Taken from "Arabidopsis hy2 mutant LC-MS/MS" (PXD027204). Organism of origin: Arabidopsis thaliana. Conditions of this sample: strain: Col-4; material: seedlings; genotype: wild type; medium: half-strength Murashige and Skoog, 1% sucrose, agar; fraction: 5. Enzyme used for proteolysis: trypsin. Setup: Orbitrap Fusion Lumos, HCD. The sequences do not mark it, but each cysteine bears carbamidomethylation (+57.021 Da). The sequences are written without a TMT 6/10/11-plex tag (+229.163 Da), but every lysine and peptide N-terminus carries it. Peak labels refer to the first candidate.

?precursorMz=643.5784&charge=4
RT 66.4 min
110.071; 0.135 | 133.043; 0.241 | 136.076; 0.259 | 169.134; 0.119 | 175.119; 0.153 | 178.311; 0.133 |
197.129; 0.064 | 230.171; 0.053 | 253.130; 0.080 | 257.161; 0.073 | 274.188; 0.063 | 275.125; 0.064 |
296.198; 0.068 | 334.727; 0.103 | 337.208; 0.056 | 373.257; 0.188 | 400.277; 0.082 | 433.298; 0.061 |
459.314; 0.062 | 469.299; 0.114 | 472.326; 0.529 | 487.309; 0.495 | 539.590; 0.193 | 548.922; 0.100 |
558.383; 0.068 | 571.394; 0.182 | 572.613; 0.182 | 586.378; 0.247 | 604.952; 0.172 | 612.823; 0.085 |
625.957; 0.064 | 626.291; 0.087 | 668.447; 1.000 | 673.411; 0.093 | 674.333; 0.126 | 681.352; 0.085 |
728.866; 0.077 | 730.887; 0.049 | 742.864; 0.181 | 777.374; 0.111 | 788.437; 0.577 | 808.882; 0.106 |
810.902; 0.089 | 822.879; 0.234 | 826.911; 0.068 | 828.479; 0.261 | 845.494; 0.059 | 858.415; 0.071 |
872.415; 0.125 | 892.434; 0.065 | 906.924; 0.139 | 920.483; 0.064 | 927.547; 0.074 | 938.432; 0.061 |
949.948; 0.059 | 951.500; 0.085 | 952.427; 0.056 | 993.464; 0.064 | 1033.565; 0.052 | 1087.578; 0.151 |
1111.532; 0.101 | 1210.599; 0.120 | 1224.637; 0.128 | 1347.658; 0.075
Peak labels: 175.119 -> y1, 274.188 -> y2, 373.257 -> y3, 472.326 -> y4, 571.394 -> y5, 668.447 -> y6, 334.727 -> y6++, 828.479 -> y7, 927.547 -> y8, 1087.578 -> y9, 1224.637 -> y10, 612.823 -> y10++, 681.352 -> y11++, 730.887 -> y12++, 810.902 -> y13++, 892.434 -> y14++, 949.948 -> y15++, 993.464 -> y16++, 400.277 -> b2, 487.309 -> b3, 586.378 -> b4, 673.411 -> b5, 788.437 -> b6, 951.500 -> b7, 1111.532 -> b8, 1210.599 -> b9, 1347.658 -> b10, 674.333 -> b10++, 742.864 -> b11++, 822.879 -> b12++, 548.922 -> b12+++, 872.415 -> b13++, 952.427 -> b14++, 257.161 -> y2-NH3, 469.299 -> b3-H2O, 459.314 -> a3, 558.383 -> a4, 169.134 -> internal-PV-CO, 197.129 -> internal-PV, 275.125 -> internal-HH, 296.198 -> internal-PVV, 110.071 -> Imm-H, 133.043 -> Imm-C(cam), 136.076 -> Imm-Y, 230.171 -> intact tag
Candidate sequences: {"LGSVSDYCVHHCVCPVVVVR": "high, 99%"}
Mods: only the fixed ones
Precursor error: +3.3 ppm
Cleavages seen: 18 of 19
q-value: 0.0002
Precursor neutral mass: 2570.284 Da